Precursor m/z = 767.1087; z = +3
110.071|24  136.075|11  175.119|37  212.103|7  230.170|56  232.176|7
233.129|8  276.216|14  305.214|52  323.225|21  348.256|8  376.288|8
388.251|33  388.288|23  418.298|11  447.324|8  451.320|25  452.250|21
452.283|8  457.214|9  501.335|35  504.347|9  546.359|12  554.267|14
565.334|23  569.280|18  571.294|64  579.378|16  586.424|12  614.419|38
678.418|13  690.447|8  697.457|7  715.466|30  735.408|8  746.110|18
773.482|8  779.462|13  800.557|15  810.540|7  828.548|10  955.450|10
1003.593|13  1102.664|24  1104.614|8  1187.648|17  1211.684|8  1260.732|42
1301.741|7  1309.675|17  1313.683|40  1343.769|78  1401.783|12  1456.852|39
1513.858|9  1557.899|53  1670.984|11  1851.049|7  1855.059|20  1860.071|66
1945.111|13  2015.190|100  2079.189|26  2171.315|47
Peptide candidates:
* [TMTpro]-M[Oxidation]LITIM[Oxidation]GTVK[TMTpro]PNANR | 99%
Formula: C87[13C]14H177N23[15N]4O28S2 | Calculated mass: 2298.3049 Da | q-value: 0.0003 | Protein: Galectin-3 (Lgals3, P16110) | Protein's organism: Mus musculus | Order taken from the database: I5-M6, G7-T8, P11-N14
Ion assignments:
175.119  y1
305.214  intact tag
452.250  b1
457.214  y4-NH3
501.335  b2-CH4SO
554.267  y5-NH3
565.334  b2
571.294  y5
614.419  b3-CH4SO
678.418  b3
715.466  b4-CH4SO
779.462  b4
828.548  b5-CH4SO
1003.593  y6
1102.664  y7
1260.732  y9
1343.769  y10-CH4SO
1456.852  y11-CH4SO
1557.899  y12-CH4SO
1670.984  y13-CH4SO

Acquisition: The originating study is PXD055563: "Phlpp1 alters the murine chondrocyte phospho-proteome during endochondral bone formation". The sample material stems from Mus musculus. Recorded for this sample: material: chondrocytes; extract: total protein (unenriched); fraction: 07. Proteolysis: trypsin. The peptides were measured on Orbitrap Fusion Lumos.